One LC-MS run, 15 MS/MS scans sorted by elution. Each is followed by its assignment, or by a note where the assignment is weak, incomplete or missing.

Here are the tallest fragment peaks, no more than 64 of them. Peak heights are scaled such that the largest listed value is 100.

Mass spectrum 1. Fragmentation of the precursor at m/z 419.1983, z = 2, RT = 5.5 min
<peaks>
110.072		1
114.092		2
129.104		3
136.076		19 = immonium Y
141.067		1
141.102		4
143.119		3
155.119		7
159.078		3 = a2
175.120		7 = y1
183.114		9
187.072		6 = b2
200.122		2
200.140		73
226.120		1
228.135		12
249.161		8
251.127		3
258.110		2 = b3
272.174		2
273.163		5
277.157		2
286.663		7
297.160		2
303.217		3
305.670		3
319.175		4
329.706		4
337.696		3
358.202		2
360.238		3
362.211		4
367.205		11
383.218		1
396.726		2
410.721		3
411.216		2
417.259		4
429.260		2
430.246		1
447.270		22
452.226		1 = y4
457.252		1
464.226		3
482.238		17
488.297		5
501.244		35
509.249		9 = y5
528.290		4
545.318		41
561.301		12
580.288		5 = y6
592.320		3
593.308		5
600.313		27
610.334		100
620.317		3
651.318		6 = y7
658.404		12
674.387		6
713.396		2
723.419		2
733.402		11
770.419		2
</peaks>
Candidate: GEAAGGGYR [fairly confident]
Apparently also in the isolation window: NIYSGRK [z=2] - b2 (228.135), y2 (303.217), y3 (360.238), y4 (447.270), y5 (610.334), y6 (723.419)

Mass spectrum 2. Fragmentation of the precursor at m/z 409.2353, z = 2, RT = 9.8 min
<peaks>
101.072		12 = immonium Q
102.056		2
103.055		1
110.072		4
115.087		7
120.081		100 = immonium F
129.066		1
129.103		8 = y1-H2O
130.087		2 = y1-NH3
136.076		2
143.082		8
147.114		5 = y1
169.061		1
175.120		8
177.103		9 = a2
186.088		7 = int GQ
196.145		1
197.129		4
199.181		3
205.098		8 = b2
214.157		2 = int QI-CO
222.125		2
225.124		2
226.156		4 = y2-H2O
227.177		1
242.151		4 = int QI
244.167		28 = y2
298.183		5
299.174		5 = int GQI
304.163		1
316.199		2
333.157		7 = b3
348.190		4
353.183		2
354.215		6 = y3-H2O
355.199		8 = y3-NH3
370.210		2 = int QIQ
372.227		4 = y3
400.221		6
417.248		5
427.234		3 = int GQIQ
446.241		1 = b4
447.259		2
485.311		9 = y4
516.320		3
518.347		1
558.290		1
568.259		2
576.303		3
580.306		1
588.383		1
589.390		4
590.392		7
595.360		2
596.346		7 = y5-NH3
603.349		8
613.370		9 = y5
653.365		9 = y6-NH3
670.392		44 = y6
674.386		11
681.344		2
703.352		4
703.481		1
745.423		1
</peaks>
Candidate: FGQIQPK [confident]

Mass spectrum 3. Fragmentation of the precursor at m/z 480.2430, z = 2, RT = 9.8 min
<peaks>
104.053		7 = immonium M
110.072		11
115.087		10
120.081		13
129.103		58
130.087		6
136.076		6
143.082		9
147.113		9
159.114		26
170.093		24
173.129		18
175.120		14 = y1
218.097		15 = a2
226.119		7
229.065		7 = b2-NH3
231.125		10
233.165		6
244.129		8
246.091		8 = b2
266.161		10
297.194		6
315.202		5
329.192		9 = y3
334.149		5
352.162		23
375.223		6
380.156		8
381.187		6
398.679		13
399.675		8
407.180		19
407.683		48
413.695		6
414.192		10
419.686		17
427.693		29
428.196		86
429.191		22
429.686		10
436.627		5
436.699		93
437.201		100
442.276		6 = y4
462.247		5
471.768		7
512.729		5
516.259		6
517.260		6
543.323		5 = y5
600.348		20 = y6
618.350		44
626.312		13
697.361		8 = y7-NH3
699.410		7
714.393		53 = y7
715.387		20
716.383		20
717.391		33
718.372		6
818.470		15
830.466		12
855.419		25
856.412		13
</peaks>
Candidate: NMNGTLGPR [fairly confident]

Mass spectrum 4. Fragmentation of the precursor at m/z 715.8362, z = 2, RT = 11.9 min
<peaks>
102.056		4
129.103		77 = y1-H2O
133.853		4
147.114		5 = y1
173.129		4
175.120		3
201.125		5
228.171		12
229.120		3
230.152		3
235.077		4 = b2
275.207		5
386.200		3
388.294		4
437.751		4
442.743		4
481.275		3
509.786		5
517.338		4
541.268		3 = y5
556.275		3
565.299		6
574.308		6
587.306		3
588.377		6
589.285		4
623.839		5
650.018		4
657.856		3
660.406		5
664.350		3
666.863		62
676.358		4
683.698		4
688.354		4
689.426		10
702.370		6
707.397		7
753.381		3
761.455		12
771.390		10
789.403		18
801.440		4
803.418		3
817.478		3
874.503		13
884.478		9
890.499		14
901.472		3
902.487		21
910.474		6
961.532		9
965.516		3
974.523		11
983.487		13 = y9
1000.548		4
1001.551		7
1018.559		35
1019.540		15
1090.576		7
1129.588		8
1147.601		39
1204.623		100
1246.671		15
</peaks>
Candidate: M(+15.99)SNVSNQLSSGYK [fairly confident]
Apparently also in the isolation window: VTKEETTIVEGSGQTAEIKK [z=3] - b2 (201.125), y2 (275.207), y3 (388.294), y4 (517.338), b5 (587.306), b6 (688.354), b7 (789.403), y7 (817.478), y8 (874.503), b8 (902.487), y9 (961.532), b9 (1001.551), y10 (1018.559), y11 (1147.601), y12 (1246.671)

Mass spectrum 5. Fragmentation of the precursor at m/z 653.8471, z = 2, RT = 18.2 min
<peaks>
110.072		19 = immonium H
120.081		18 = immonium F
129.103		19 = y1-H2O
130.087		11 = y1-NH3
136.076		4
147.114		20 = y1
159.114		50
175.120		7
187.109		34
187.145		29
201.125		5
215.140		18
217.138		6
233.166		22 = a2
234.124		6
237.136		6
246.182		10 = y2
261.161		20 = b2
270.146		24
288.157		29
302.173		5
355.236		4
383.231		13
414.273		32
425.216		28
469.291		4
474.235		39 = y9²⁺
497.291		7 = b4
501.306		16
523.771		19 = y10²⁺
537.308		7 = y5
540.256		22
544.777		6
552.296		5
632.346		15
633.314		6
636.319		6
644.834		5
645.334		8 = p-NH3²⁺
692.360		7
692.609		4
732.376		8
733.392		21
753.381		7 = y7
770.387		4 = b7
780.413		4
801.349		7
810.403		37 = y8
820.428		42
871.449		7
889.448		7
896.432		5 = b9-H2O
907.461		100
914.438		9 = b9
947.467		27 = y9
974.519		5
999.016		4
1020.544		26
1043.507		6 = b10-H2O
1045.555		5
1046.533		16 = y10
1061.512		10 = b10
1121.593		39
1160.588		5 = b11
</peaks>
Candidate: FIVHGTDGSFVK [confident]
Apparently also in the isolation window: SVTLSSTMSPAVK [z=2] - b2 (187.109), b3 (288.157), y4 (414.273), y5 (501.306), y6 (632.346), y7 (733.392), y8 (820.428), y9 (907.461), y10 (1020.544), y11 (1121.593)

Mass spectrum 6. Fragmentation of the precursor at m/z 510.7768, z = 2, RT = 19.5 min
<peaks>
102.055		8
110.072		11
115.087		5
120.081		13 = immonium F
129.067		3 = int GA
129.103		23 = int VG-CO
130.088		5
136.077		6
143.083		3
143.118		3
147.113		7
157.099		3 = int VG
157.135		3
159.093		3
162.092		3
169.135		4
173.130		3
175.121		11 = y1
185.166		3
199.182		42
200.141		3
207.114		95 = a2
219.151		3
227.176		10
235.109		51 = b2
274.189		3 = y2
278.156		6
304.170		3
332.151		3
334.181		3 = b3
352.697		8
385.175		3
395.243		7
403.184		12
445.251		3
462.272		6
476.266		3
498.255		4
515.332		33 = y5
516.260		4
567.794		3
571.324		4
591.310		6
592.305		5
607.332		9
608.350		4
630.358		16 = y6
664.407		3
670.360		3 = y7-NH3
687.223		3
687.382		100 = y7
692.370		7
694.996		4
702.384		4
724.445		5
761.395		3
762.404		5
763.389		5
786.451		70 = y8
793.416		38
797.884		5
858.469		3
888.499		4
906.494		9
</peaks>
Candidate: SFVGDGAIVR [fairly confident]

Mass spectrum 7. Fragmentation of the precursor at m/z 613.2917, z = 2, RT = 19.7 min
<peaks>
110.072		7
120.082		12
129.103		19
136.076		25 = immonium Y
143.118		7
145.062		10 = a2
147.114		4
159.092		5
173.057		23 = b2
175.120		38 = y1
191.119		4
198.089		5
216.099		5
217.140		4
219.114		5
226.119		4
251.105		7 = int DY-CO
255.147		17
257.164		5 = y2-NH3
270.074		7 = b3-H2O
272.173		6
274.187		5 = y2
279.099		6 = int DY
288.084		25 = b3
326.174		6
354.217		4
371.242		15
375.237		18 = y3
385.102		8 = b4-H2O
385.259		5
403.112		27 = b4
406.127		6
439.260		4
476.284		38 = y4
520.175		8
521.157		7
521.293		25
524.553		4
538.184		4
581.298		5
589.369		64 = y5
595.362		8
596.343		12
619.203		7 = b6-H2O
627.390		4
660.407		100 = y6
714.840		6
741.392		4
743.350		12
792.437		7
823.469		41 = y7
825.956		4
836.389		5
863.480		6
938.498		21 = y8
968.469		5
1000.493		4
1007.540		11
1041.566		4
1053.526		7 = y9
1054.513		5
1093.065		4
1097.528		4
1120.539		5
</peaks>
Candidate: DGDDYALTTVR [confident]

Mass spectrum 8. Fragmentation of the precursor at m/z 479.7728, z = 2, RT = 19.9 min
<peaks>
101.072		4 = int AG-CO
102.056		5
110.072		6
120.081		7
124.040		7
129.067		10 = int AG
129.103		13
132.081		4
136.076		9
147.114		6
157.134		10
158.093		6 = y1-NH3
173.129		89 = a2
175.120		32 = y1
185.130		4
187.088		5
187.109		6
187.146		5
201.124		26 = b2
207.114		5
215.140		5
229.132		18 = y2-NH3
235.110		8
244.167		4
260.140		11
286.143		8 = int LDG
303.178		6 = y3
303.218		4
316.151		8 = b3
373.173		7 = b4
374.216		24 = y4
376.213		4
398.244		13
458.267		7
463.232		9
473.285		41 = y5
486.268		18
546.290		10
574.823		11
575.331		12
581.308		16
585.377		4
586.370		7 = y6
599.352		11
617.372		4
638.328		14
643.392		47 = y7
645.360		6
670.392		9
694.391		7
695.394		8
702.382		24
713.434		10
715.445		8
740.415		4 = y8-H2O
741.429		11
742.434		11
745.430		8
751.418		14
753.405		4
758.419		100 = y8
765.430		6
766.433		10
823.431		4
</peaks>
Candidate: SLDGLVAGAR [confident]
Apparently also in the isolation window: RSLELAAIYDRK [z=3] - y1 (147.114), y2 (303.218), b4 (486.268), y4 (581.308), b5 (599.352), b6 (670.392), y5 (694.391), b7 (741.429), y6 (765.430)

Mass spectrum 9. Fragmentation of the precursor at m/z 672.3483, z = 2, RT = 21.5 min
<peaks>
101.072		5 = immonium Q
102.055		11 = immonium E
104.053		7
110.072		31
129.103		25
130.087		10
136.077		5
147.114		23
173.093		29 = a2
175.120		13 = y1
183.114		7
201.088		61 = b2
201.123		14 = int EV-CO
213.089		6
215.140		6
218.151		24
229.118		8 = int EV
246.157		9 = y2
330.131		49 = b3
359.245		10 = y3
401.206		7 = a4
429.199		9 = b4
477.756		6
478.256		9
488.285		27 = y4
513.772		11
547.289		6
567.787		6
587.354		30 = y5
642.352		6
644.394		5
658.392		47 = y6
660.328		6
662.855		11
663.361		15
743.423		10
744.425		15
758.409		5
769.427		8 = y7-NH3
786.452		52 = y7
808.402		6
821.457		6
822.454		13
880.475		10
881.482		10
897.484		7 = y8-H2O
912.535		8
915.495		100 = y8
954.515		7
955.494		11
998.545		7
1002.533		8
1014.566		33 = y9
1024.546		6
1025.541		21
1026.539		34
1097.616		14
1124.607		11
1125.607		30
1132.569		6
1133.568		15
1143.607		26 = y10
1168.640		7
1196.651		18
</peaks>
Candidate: AEEVEQAVELAR [confident]

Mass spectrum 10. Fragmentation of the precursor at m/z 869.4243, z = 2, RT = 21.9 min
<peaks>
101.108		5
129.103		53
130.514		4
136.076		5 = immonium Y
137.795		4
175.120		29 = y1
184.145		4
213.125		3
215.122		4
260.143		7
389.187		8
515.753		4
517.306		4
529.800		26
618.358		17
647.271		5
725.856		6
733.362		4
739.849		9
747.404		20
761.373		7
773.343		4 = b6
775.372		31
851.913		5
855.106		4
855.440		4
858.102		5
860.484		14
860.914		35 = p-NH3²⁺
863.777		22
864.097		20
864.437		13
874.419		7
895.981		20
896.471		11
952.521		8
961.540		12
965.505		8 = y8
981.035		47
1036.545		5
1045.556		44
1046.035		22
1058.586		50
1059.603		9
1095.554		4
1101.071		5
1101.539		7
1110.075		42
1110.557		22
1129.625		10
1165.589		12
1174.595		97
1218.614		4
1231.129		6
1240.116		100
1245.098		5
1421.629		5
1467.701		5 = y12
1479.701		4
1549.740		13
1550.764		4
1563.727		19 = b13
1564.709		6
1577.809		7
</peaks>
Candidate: NRNQMESQLYALDR [tentative]

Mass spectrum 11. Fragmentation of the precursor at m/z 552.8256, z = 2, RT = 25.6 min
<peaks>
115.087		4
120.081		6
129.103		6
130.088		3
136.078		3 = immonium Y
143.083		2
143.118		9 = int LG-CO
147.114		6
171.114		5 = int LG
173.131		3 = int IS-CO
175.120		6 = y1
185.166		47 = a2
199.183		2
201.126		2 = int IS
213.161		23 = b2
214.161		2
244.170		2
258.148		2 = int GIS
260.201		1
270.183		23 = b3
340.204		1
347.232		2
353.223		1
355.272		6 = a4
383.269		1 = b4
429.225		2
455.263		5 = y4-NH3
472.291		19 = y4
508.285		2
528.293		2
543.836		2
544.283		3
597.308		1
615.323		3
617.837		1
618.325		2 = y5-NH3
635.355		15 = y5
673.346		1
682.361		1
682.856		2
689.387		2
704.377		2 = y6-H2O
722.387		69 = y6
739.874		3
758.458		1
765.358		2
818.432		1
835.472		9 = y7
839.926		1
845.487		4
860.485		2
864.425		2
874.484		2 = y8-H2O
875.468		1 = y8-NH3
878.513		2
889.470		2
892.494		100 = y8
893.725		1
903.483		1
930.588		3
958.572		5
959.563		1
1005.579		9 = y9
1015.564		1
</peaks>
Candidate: VLGISYPTVR [confident]

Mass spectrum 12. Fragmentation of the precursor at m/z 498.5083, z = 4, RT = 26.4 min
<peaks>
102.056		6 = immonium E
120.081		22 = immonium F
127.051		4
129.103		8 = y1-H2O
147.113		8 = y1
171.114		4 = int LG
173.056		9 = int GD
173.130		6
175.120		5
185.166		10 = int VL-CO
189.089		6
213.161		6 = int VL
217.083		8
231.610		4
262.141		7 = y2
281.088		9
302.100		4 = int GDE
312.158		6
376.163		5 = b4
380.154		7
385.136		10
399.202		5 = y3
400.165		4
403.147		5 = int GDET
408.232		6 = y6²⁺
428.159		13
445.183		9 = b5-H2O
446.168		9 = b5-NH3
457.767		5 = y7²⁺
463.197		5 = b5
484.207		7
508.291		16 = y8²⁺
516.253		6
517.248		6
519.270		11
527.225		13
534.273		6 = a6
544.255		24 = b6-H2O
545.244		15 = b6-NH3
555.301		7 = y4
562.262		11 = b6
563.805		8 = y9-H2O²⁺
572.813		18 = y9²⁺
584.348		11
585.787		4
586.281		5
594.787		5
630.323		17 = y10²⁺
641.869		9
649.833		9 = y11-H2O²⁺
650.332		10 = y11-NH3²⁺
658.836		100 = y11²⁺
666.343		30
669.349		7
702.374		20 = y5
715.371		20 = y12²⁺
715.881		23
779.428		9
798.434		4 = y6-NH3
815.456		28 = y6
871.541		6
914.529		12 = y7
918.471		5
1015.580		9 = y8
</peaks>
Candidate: FGNGSVLGDETVLFRHDK [confident]

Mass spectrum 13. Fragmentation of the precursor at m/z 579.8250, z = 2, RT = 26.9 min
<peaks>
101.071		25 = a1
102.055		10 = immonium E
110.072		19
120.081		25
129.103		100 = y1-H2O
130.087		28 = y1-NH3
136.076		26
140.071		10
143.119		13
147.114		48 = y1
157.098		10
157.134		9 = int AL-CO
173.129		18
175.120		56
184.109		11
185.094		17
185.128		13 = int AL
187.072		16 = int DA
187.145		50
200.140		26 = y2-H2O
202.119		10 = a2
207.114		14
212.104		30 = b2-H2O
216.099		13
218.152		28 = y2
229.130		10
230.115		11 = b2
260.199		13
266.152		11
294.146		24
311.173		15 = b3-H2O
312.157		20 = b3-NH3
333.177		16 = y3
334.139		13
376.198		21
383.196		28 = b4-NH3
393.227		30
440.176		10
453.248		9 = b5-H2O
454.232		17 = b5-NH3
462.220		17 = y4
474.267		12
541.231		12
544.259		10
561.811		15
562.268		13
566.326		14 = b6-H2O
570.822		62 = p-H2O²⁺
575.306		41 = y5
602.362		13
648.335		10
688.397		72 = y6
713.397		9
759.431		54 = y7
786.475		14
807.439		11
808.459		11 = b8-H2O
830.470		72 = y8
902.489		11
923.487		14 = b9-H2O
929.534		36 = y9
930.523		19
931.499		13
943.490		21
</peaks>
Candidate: QTVAALLEDAK [confident]

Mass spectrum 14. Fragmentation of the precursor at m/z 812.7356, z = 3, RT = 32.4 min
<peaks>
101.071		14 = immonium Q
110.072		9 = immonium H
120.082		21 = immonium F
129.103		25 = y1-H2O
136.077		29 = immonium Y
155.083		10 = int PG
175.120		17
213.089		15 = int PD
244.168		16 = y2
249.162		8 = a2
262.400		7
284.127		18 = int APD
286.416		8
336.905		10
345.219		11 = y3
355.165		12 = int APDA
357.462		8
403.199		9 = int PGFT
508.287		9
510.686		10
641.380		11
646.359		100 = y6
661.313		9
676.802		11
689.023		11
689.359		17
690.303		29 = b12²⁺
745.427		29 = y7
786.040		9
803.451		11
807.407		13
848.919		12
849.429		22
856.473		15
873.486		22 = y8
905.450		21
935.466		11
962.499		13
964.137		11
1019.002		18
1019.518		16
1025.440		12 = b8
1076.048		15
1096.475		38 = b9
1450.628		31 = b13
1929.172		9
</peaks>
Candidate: LYEYGHDFAPDAAIQVPGFTPK [fairly confident]

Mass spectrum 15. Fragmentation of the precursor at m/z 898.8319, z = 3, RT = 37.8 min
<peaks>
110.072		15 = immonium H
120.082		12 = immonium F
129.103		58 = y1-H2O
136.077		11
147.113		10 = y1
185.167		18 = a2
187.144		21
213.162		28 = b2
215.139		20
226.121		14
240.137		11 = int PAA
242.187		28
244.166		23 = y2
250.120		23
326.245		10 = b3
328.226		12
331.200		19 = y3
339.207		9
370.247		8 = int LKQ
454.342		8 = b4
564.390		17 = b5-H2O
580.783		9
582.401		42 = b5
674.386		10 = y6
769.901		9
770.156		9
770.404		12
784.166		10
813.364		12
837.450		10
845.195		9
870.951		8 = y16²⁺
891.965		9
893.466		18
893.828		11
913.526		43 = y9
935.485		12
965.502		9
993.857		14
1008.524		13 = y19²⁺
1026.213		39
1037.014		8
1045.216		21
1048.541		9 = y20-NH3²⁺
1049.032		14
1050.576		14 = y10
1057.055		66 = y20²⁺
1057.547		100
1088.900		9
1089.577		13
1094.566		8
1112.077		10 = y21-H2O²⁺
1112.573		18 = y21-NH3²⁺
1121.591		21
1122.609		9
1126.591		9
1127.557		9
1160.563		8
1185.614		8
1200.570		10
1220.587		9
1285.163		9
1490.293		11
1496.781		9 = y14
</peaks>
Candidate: VILKQPFGAMLNNFAHPAALMVSPK [confident]

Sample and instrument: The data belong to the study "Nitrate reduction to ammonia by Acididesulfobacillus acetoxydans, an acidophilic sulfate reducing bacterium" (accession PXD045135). Sample: Acididesulfobacillus acetoxydans. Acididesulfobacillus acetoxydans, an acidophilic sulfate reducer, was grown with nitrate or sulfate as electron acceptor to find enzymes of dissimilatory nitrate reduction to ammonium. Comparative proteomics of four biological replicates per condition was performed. Cells sonicated, proteins reduced, alkylated, captured by protein aggregation capture, trypsin digested, C8 cleanup; nanoLC EASY-nLC1000 C18 50 min gradient, Orbitrap Exploris 480 DDA, MaxQuant LFQ. Recorded for this sample: strain: DSM 29876; material: cells; medium: anoxic basal medium with glycerol and yeast extract; time: mid-exponential phase; treatment: nitrate as electron acceptor (20 mM nitrate). Proteins were subjected to digestion with trypsin. MS/MS on Orbitrap Exploris 480, fragmentation by HCD.